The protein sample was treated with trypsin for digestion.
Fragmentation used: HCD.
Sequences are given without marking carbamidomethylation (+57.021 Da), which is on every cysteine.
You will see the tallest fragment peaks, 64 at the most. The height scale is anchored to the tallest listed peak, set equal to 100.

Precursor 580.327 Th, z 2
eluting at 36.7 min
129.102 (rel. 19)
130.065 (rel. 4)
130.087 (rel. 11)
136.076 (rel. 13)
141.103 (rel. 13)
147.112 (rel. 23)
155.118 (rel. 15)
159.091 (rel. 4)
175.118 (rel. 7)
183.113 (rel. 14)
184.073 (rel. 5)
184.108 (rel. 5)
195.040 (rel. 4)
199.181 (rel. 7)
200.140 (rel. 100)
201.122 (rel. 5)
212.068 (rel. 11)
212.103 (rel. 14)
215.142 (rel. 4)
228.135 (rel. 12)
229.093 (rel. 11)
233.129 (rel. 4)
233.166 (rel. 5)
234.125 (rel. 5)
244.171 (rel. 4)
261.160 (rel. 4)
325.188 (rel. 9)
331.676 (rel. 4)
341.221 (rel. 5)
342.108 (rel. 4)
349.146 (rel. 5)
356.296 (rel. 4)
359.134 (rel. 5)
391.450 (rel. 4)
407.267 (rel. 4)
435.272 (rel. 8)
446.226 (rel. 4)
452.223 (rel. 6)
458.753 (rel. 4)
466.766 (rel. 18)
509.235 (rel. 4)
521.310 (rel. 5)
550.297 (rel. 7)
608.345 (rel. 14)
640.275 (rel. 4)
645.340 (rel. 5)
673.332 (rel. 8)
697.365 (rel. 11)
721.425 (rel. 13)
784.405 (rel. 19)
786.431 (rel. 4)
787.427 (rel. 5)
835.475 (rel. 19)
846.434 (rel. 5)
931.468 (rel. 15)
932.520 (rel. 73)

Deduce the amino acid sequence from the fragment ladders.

The precursor, m/z 580.327 with charge state 2+, has neutral mass 1158.639 Da.

With water plus a proton (19.018) as the starting point, the y ladder from the C-terminus reads:
y1 147.112: +128.094 = K
y3 407.267: +260.155 = a gap that fits F + L/I (order open)
y4 521.310: +114.043 = N
y5 608.345: +87.035 = S
y6 721.425: +113.080 = L/I
y7 835.475: +114.050 = N
y8 932.520: +97.045 = P
The gap from the last y ion to the whole peptide (MH+) is 227.13, which corresponds to a gap that fits A + R, or L/I + N, or Q + V (order open)

Beginning at a proton (1.007), read the b ions from the N-terminus:
b2 228.135: +227.128 = a gap that fits A + R, or L/I + N, or Q + V (order open)
b3 325.188: +97.053 = P

Combined: [227.128 Da]PNLSN[260.155 Da]K. These steps give only the mass of each gap. Read L as L or I.

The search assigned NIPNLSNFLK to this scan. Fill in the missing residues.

Gap 227.128 -> NI (227.127)
Gap 260.155 -> FL (260.152)
Calculated mass 1158.640 Da; observed 1158.639 Da.

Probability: 0.99
Fragment matches: 200.140 = a2, 932.520 = y8, 147.112 = y1, 835.475 = y7, 129.102 = y1-H2O, 466.766 = y8²⁺, 212.103 = internal-PN, 608.345 = y5, 721.425 = y6, 228.135 = b2, 130.087 = y1-NH3, 325.188 = b3, 673.332 = internal-PNLSNF, 521.310 = y4, 184.108 = internal-PN-CO, 233.166 = internal-FL-CO, 261.160 = internal-FL, 407.267 = y3
Looks chimeric with: NNFSFDFLR, charge 2, m/z 580.28; its peaks: 175.118 = y1, 229.093 = b2, 435.272 = y3, 550.297 = y4, 697.365 = y5, 784.405 = y6, 931.468 = y7